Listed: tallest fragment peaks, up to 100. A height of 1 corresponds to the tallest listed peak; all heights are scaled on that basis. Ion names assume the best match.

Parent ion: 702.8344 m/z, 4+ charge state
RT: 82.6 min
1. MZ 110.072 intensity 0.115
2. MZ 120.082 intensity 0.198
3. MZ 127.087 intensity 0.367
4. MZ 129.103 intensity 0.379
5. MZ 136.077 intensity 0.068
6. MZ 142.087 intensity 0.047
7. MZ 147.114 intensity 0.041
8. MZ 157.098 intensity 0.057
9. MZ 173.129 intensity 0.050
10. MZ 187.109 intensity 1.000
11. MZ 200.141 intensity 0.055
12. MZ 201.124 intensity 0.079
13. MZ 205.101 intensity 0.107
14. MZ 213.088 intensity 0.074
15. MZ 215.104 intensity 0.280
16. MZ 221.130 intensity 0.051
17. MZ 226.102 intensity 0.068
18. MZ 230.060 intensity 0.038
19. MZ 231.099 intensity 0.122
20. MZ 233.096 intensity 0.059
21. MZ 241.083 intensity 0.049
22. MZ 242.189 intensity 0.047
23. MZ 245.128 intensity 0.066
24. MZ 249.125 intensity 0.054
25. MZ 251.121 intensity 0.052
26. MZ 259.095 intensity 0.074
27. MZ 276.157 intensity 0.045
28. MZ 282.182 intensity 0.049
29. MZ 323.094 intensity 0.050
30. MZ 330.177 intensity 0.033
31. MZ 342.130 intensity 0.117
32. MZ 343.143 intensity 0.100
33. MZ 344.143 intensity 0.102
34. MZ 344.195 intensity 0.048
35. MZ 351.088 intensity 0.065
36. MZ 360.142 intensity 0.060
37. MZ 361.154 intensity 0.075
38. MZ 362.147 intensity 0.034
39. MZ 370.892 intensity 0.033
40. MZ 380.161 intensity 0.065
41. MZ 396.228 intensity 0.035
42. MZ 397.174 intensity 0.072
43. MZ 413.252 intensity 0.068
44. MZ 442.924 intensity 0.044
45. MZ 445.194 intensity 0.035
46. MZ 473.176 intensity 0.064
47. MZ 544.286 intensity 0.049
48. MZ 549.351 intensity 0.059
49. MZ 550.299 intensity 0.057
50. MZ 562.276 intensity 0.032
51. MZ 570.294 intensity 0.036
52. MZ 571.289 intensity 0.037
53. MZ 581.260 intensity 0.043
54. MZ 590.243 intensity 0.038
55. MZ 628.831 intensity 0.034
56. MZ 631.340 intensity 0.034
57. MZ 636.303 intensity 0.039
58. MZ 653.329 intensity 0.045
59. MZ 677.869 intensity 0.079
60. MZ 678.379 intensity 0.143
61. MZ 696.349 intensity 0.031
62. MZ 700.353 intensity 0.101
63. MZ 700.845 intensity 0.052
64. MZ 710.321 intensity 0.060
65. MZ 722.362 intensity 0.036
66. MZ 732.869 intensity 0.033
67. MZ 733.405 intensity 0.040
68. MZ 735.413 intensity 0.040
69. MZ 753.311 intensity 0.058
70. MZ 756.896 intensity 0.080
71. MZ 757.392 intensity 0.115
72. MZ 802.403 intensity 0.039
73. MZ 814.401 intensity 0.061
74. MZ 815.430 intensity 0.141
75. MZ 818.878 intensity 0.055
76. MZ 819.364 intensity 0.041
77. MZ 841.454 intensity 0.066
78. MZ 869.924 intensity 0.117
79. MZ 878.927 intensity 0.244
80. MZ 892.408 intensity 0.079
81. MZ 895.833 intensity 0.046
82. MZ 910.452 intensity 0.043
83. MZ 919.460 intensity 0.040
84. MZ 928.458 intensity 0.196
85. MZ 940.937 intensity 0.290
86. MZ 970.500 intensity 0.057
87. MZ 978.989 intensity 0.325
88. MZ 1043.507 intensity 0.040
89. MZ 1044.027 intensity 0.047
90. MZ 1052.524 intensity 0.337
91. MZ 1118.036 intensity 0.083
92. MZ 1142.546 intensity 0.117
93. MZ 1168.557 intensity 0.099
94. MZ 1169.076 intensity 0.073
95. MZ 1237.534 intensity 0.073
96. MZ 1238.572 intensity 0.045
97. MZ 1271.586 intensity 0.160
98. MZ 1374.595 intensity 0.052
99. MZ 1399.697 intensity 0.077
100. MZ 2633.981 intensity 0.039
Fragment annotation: 147.114 (y1); 549.351 (y4); 841.454 (y6); 970.500 (y7); 1142.546 (y9); 1271.586 (y10); 636.303 (y10 2+); 1399.697 (y11); 700.353 (y11 2+); 756.896 (y12 2+); 814.401 (y13 2+); 878.927 (y14 2+); 928.458 (y15 2+); 978.989 (y16 2+); 1052.524 (y17 2+); 1118.036 (y18 2+); 1168.557 (y19 2+); 215.104 (b2); 344.143 (b3); 129.103 (y1-H2O); 869.924 (y14-H2O 2+); 919.460 (y15-H2O 2+); 1043.507 (y17-H2O 2+); 187.109 (a2); 173.129 (TV-CO internal); 201.124 (TV internal); 205.101 (TM-CO internal); 213.088 (ET-H2O internal); 221.130 (FT-CO internal); 231.099 (ET internal); 233.096 (TM internal); 249.125 (FT internal); 342.130 (EET-H2O internal); 360.142 (EET internal); 445.194 (TVED internal); 120.082 (immonium F); 136.077 (immonium Y); 757.392 (y12 2+ iso1)
Match: DVEETMFTVEDLKEGDEYEFRVK
Confidence in the match: confident
Other possibilities: none
Molecular formula: C123H186N28O45S; Monoisotopic mass: 2807.2848 Da; Mass error: +8.4 ppm; Explained intensity: 57%; Cleavages seen: 17 of 22; Protein's organism: Pogona vitticeps; Stretches of unproven order: D1-V2, G15-D16, Y18-E19, F20-V22

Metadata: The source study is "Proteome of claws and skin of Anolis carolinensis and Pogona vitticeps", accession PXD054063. The study's record names Anolis carolinensis and Pogona vitticeps. The study tests whether genes linked to claws (hair keratin homologs and epidermal differentiation complex genes EDYM1 and EDCCs) are expressed as proteins in lizard claws. Claws or claw-bearing toes and skin of the green anole and bearded dragon were compared by shotgun proteomics. Conditions of this sample: material: back skin. Proteins were subjected to digestion with trypsin. For these measurements the instrument was Orbitrap Exploris 480 and fragmentation was done by HCD.